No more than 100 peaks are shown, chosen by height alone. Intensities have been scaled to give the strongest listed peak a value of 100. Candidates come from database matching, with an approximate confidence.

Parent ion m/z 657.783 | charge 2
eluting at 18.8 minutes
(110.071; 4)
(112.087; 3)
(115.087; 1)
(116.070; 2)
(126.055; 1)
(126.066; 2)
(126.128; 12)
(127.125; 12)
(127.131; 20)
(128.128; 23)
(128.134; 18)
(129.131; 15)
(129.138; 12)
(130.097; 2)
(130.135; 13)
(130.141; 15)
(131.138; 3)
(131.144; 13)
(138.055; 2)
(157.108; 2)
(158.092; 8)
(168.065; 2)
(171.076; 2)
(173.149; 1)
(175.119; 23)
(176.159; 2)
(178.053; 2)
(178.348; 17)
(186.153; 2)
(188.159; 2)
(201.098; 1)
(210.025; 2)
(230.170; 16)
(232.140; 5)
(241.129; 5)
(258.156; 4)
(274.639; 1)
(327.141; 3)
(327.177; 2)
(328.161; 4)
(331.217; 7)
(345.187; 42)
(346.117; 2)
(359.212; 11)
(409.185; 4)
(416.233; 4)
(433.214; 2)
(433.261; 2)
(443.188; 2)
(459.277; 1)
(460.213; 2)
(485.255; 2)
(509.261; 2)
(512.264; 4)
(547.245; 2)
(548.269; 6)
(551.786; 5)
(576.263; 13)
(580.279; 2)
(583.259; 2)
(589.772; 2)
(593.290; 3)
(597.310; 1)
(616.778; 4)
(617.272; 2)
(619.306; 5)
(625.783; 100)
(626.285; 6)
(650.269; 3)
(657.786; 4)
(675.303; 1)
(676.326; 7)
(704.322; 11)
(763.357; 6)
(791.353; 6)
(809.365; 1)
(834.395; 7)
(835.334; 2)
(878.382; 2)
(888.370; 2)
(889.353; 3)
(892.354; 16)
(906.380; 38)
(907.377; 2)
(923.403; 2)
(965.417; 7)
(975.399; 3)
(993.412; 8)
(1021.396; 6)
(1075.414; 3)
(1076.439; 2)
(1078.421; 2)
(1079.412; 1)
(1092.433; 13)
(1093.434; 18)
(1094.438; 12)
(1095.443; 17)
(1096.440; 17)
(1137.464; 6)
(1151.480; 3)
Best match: (tmt)-EGC(cam)QSDSM(ox)R
Posterior probability: 0.99
Modifications: a TMT 6/10/11-plex tag on the N-terminus, carbamidomethylation on C3 and oxidation on M8 | Molecular formula: C46[13C]4H84N15[15N]O21S2 | Share of listed intensity explained: 70% | Backbone bonds with an ion: 8 of 8 | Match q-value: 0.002 | From protein: Nucleosome-remodeling factor subunit BPTF (BPTF, Q12830) | Protein positions: 1239-1247 | Protein's organism: Homo sapiens | Observed mass: 1313.551 Da | Residues whose order the peaks leave open: none
Marked peaks: immonium R-NH3 112.087, tag reporter 126.128, tag reporter 127.125, tag reporter 127.131, tag reporter 128.128, tag reporter 128.134, tag reporter 129.131, tag reporter 129.138, tag reporter 130.135, tag reporter 130.141, tag reporter 131.138, tag reporter 131.144, y1-H2O 157.108, y1-NH3 158.092, y1 175.119, whole tag 230.170, y2-CH4SO 258.156, a1 331.217, y3-CH4SO 345.187, internal GC(cam)Q 346.117, b1 359.212, y3 409.185, b2 416.233, y4-CH4SO 460.213, y5-CH4SO 547.245, a3 548.269, b3 576.263, p-CH4SO 2+ 625.783, p-CH4SO 2+ M+1 626.285, p 2+ 657.786, y6-CH4SO 675.303, a4 676.326, b4 704.322, a5 763.357, b5 791.353, y7-CH4SO 835.334, a6 878.382, b6-H2O 888.370, b6-NH3 889.353, y8-CH4SO 892.354, b6 906.380, b6 M+1 907.377, a7 965.417, b7-H2O 975.399, b7 993.412

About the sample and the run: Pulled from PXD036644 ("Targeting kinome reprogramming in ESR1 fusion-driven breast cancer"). Species in the dataset: Homo sapiens and Mus musculus. Conditions of this sample: material: patient-derived xenograft tumor; clinical group: ER-positive breast cancer; fraction: 04. Proteins were digested with trypsin. Instrument: LTQ Orbitrap; fragmentation: HCD.